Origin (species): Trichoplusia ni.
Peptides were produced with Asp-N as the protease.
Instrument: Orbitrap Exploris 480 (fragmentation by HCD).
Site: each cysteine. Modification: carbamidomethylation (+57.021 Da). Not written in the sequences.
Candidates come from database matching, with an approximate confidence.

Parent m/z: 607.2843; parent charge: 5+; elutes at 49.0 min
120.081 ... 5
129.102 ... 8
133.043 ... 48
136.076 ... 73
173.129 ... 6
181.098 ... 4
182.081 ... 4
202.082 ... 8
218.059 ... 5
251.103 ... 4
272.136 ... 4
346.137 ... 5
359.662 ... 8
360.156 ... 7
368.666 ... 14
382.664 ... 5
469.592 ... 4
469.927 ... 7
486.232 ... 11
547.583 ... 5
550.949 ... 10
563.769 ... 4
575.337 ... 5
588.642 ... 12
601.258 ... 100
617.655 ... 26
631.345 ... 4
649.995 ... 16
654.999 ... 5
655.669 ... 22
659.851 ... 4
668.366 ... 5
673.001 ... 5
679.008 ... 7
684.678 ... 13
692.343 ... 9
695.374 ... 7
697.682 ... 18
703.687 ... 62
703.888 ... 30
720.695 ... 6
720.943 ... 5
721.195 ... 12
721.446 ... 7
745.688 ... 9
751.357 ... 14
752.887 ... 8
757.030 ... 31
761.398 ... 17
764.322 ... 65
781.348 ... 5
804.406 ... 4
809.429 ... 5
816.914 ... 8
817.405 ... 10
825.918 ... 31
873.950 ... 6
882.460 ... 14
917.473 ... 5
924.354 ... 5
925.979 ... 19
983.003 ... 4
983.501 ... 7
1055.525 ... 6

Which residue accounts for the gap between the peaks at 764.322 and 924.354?
The spacing of 160.032 matches cysteine (C) with carbamidomethylation, whose residue mass is 160.031.

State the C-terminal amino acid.
Phenylalanine, F.

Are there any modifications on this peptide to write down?
No, none to report.

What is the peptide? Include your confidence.
DRVDDYCGSNSLEDAGENTKRRRTAF (confident)

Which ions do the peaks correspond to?
b5 601.258
imm. Y 136.076
b6 764.322
y19+++ 703.687
imm. C(cam) 133.043
y14++ 825.918
y20+++ 757.030
y12++ 703.888
y16+++ 617.655
y17+++ 655.669
y16++ 925.979
y13++ 761.398
y15++ 882.460
y18+++ 684.678
y15+++ 588.642
b4 486.232
y14+++ 550.949
y14-NH3++ 817.405
y14-H2O++ 816.914
internal-SN 202.082
y13-NH3++ 752.887
y12-NH3++ 695.374
y17++ isotope 983.501
y15-NH3++ 873.950
y11++ 668.366
imm. F 120.081
y9++ 575.337
y16-NH3++ 917.473
b6++ 382.664
b7 924.354
internal-GSNS 346.137
internal-CG 218.059
y11-NH3++ 659.851
y10-NH3++ 631.345
y12+++ 469.592
y17++ 983.003
b2 272.136